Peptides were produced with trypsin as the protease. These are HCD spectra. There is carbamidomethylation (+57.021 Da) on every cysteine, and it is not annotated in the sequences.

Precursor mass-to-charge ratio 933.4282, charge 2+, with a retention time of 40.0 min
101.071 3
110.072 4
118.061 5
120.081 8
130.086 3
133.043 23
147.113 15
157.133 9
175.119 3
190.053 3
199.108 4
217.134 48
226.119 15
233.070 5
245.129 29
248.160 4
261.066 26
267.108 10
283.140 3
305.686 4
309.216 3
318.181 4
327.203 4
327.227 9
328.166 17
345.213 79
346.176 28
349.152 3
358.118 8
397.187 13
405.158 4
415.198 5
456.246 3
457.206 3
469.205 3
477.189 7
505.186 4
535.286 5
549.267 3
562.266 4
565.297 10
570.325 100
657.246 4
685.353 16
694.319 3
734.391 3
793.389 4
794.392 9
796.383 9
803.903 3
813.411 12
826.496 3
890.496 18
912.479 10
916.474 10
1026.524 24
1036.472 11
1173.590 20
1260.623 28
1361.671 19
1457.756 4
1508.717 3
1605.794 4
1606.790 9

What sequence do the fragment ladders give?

A precursor at m/z 933.4282 with charge 2+ means a neutral mass of 1864.842 Da.

From the C-terminus, the y series, with water plus one proton (19.018) as its origin:
y1 147.113: +128.095 = K
y2 248.160: +101.047 = T
y3 345.213: +97.053 = P
y5 570.325: +225.112 = a gap (could be P + Q, in either order)
y6 685.353: +115.028 = D
y7 813.411: +128.058 = Q
y8 912.479: +99.068 = V
y9 1026.524: +114.045 = N
y10 1173.590: +147.066 = F
y11 1260.623: +87.033 = S
y12 1361.671: +101.048 = T
y14 1605.794: +244.123 = a gap (could be F + P, or L/I + M, in either order)
From: last y ion; to: whole peptide (MH+); difference: 260.06 = residues left unassigned

The b ladder begins at 1.007 (a proton) and is read from the N-terminus:
b? 261.066: +260.059 = residues left unassigned
b? 358.118: +97.052 = P
b? 505.186: +147.068 = F

Putting the steps together: [260.059]PFTSFNVQD[225.112]PTK. This is not a full sequence.

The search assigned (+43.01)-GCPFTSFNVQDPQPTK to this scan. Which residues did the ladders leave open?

The gap of 260.059 is (+43.01)-GC(+57.02), calculated 260.058.
The gap of 225.112 is PQ, calculated 225.111.
Total: 1864.841 Da calculated, 1864.842 Da from the precursor.

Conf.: fairly confident, 90%
Interpreted peaks:
- 101.07: imm. Q
- 120.08: imm. F
- 130.09: y(1)-NH3
- 133.04: imm. C(cam)
- 147.11: y(1)
- 199.11: internal-PT
- 217.13: internal-PF-CO
- 226.12: internal-PQ
- 233.07: a(2)
- 245.13: internal-PF
- 248.16: y(2)
- 261.07: b(2)
- 327.20: y(3)-H2O
- 328.17: internal-PFT-H2O
- 345.21: y(3)
- 346.18: internal-PFT
- 349.15: internal-SFN
- 358.12: b(3)
- 405.16: internal-CPF
- 456.25: y(4)-NH3
- 457.21: internal-NVQD
- 469.21: internal-QDPQ
- 477.19: a(4)
- 505.19: b(4)
- 570.33: y(5)
- 685.35: y(6)
- 694.32: internal-PFTSFN
- 794.39: y(14)-H2O^2
- 796.38: y(7)-NH3
- 813.41: y(7)
- 912.48: y(8)
- 1026.52: y(9)
- 1173.59: y(10)
- 1260.62: y(11)
- 1361.67: y(12)
- 1605.79: y(14)